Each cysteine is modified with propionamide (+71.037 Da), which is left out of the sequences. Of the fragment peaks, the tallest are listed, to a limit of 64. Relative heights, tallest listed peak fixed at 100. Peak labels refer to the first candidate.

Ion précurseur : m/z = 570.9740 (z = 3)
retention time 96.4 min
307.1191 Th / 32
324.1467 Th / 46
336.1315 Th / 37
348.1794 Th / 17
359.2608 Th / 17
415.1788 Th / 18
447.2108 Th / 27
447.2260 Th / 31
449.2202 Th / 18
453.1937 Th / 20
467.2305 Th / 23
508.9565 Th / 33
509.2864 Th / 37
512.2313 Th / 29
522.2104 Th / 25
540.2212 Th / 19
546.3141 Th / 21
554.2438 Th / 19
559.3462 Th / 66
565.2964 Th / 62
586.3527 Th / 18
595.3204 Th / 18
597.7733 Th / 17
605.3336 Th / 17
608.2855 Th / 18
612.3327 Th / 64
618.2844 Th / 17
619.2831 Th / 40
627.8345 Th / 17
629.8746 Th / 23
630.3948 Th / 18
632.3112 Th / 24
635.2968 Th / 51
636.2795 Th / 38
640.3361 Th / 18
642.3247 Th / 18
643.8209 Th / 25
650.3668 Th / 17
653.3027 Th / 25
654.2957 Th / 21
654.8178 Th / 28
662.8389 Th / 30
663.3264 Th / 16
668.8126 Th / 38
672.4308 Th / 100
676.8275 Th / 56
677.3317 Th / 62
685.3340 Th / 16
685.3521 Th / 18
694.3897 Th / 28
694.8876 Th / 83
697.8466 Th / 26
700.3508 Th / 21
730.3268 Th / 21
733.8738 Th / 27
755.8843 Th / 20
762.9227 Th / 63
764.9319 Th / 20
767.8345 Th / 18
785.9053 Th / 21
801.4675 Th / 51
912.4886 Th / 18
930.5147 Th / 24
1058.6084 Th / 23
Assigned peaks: 324.1467 = b2, 359.2608 = y3, 447.2108 = b7-NH3^2, 453.1937 = b3, 522.2104 = b4-H2O, 540.2212 = b4, 559.3462 = y5, 565.2964 = precursor-NH3^3, 586.3527 = y10^2, 629.8746 = y11^2, 632.3112 = b10-H2O^2, 635.2968 = b5-H2O, 653.3027 = b5, 672.4308 = y6, 676.8275 = b11^2, 677.3317 = b11^2 M+1, 694.3897 = y12^2, 762.9227 = y13^2, 801.4675 = y7, 930.5147 = y8, 1058.6084 = y9
Match: WHESIKEELEALVK
ID confidence: 0.99
Runners-up: n/a
Formula: C78H123N19O24 | Precursor error: +0.8 ppm | Share of listed intensity explained: 43% | Cleavages seen: 10 of 13 | Protein match: Dihydropyrimidinase-related protein 4 (DPYSL4, O14531) | Protein's organism: Homo sapiens | Neutral mass: 1709.900 Da | Stretches of unproven order: E10-A11, L12-K14

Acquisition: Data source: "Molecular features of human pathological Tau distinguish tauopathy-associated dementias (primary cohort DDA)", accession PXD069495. The material is from Homo sapiens. Conditions of this sample: material: cerebral cortex; clinical group: chronic traumatic encephalopathy; extract: sarkosyl-insoluble fraction. Protein cleavage by trypsin. Note that the instrument was timsTOF Pro.